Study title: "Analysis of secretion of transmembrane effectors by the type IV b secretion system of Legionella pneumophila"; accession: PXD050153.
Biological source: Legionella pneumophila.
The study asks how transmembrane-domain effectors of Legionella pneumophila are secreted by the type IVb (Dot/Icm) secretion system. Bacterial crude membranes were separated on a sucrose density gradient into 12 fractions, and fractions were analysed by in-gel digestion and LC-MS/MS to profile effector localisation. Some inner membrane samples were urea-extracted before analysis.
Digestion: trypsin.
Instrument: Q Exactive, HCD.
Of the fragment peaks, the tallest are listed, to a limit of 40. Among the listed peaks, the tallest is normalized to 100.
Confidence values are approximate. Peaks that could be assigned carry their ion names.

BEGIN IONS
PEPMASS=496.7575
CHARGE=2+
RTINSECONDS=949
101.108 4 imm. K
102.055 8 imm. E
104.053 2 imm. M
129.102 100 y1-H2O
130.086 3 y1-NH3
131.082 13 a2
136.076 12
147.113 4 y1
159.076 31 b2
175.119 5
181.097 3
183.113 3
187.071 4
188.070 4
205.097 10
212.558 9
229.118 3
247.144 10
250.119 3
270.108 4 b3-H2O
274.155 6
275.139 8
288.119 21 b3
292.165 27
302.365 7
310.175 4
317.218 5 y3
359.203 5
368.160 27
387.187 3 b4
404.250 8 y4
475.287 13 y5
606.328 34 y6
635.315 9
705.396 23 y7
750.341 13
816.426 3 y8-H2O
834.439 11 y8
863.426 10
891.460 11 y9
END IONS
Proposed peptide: TGEVMASGLK
Certainty: confident, 99%
Mods: none | Chemical formula: C41H73N11O15S | Monoisotopic mass: 991.5008 Da | Backbone bonds with an ion: 8 of 9 | Taxon: Legionella pneumophila | Measured neutral mass: 991.500 Da